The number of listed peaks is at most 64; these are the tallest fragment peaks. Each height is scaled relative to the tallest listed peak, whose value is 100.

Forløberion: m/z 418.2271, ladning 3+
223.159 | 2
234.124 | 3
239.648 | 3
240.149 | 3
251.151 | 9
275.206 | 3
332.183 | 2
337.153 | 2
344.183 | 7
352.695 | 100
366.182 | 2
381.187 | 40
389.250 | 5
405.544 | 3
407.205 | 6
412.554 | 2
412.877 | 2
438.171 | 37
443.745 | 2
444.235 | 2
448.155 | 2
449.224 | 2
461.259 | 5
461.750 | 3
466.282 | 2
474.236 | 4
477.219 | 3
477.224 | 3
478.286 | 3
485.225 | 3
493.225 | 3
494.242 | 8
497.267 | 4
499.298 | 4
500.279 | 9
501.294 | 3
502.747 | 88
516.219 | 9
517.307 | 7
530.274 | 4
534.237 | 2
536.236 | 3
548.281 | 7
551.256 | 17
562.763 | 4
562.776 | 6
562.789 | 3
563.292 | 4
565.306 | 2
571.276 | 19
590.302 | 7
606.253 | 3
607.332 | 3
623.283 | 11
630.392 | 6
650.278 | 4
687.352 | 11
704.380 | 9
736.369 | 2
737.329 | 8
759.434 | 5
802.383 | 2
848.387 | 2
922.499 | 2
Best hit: KMAYEIQNKK
Certainty: 90%
Mods: none; Theoretical neutral mass: 1251.6645 Da; Mass error: -4.0 ppm; Share of listed intensity explained: 15%; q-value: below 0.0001; Precursor neutral mass: 1251.659 Da; Order not shown by the fragments: none
Identified fragments: y2 275.206, y3 389.250, precursor-NH3³⁺ 412.554, y7²⁺ 461.750, b4-NH3 477.219, b4 494.242, y8²⁺ 497.267, y4-H2O 499.298, y4-NH3 500.279, y4 517.307, y9²⁺ 562.789, y9²⁺ isotope 563.292, b5-NH3 606.253, b5 623.283, y5 630.392, b6 736.369, y6 759.434, y7 922.499

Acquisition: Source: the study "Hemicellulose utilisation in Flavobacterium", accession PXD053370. Sampled organism(s): Flavobacterium sp. F52. The sample: strain: DSM2064 (UW101); material: whole cells; medium: minimal A medium with xyloglucan. Protein digestion was performed with trypsin. Measurements were performed with Orbitrap Fusion as the instrument.